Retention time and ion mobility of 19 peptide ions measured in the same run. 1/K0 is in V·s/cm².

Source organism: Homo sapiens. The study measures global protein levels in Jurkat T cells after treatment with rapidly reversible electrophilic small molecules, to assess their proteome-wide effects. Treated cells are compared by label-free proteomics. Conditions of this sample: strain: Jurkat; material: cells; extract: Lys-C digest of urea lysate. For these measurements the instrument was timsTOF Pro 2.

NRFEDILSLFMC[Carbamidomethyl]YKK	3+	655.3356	47.4	0.910
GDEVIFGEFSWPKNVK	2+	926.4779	40.1	1.205
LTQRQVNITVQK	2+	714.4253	20.7	1.030
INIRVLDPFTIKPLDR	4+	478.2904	36.8	0.833
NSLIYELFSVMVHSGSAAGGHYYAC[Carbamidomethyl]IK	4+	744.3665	51.4	1.012
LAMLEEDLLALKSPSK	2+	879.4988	39.6	1.150
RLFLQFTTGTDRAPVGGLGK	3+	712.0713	33.8	0.975
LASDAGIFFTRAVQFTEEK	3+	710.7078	42.3	0.966
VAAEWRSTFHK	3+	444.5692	21.2	0.741
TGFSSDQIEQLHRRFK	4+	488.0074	26.7	0.763
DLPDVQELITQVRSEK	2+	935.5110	42.4	1.168
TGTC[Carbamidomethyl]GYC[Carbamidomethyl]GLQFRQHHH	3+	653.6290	19.1	0.888
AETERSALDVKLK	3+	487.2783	21.6	0.801
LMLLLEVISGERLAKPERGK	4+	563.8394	40.8	0.846
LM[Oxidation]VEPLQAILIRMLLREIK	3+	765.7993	54.1	0.976
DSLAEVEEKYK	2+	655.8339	26.2	0.989
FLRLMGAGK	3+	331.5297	26.8	0.712
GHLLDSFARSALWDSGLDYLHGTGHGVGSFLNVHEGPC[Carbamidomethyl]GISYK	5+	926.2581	43.1	1.092
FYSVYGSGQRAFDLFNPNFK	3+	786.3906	41.7	0.965